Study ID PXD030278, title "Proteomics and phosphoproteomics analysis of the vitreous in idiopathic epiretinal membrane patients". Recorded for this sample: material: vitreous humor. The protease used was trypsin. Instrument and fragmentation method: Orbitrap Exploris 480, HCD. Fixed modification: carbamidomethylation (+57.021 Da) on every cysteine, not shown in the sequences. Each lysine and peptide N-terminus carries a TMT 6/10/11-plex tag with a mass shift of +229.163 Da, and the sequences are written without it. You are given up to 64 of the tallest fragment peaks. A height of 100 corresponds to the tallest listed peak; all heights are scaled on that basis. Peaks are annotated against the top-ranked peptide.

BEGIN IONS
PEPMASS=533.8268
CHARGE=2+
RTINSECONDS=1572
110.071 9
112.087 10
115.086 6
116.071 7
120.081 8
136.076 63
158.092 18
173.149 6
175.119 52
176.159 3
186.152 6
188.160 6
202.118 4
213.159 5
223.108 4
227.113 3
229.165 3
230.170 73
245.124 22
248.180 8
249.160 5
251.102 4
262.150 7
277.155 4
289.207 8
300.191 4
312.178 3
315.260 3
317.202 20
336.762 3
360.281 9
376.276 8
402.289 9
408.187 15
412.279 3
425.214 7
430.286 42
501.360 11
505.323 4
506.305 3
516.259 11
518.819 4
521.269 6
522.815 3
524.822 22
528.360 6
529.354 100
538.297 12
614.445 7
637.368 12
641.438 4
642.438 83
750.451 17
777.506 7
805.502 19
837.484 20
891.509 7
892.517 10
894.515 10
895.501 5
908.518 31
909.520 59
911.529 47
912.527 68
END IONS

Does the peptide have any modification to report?
No, nothing to report.

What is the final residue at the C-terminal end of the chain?
Residue: arginine (R).

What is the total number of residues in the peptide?
7 residues long.

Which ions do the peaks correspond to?
- 175.119: y1 +R
- 262.150: y2 +S
- 425.214: y3 +Y
- 538.297: y4 +L
- 637.368: y5 +V
- 750.451: y6 +L
- 317.202: b1 +S
- 430.286: b2 +L
- 529.354: b3 +V
- 642.438: b4 +L
- 805.502: b5 +Y
- 158.092: y1-NH3
- 245.124: y2-NH3
- 408.187: y3-NH3
- 521.269: y4-NH3
- 412.279: b2-H2O
- 289.207: a1
- 402.289: a2
- 501.360: a3
- 614.445: a4
- 777.506: a5
- 524.822: p-H2O 2+
- 213.159: internal LV
- 223.108: internal YS-CO
- 249.160: internal LY-CO
- 251.102: internal YS
- 277.155: internal LY
- 112.087: imm. R-NH3
- 136.076: imm. Y
- 230.170: cleaved tag

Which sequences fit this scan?
SLVLYSR
Probability correct: 99%
Lower-ranked matches: none

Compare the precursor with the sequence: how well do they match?
From the calculated m/z, 533.8265, an error of +0.5 ppm follows.

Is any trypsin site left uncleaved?
No site was missed.